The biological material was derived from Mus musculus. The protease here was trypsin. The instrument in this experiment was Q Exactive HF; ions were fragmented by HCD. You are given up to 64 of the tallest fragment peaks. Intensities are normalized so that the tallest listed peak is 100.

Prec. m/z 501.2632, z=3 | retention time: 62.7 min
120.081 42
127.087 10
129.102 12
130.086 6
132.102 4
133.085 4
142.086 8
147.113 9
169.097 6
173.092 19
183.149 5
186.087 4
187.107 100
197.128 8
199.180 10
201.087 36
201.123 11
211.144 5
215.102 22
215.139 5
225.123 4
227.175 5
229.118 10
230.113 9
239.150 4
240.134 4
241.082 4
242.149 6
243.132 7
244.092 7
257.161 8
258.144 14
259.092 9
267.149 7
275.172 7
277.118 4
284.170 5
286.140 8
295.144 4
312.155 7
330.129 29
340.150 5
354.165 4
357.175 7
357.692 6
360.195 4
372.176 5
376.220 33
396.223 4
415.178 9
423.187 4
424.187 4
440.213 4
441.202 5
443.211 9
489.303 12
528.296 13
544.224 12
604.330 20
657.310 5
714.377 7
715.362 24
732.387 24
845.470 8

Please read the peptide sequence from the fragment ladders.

The neutral mass of the precursor (m/z 501.2632, 3+) is 1500.768 Da.

y ladder, read from the C-terminal end, beginning with water plus a proton (19.018):
y1 147.113: +128.095 = K
y2 275.172: +128.059 = Q
y3 376.220: +101.048 = T
y4 489.303: +113.083 = L/I
y5 604.330: +115.027 = D
y6 732.387: +128.057 = Q
y7 845.470: +113.083 = L/I
From the last y ion to the whole peptide (MH+): 656.31 = a stretch of undetermined residues

b series, read from the N-terminus, starting from a proton (1.007):
b2 215.102: +214.095 = possibly D + V (order not shown)
b3 286.140: +71.038 = A
b4 415.178: +129.038 = E
b5 544.224: +129.046 = E
b6 657.310: +113.086 = L/I

Putting the steps together: <214.095>AEELLQDLTQK. This is not a full sequence. Read L as L or I.

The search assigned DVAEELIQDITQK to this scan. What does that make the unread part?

Gap 214.095 -> DV (214.095)
Total: 1500.767 Da calculated, 1500.768 Da from the precursor.

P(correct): 0.99
Peaks accounted for:
y1-H2O 129.10
y1-NH3 130.09
y1 147.11
int. AE-CO 173.09
a2 187.11
int. IT-H2O 197.13
int. LI-CO 199.18
int. AE 201.09
int. DI-CO 201.12
b2 215.10
int. IT 215.14
int. EL-H2O 225.12
int. LI 227.18
int. DI 229.12
int. TQ 230.11
int. EE-H2O 241.08
int. IQ 242.15
int. EL 243.13
int. QD 244.09
y2-H2O 257.16
a3 258.14
int. EE 259.09
y2 275.17
b3 286.14
int. AEE 330.13
int. EEL-H2O 354.17
int. IQD 357.18
y6-H2O^2+ 357.69
int. EEL 372.18
y3 376.22
b4 415.18
int. AEEL 443.21
y4 489.30
b5 544.22
y5 604.33
b6 657.31
y6-H2O 714.38
y6-NH3 715.36
y6 732.39
y7 845.47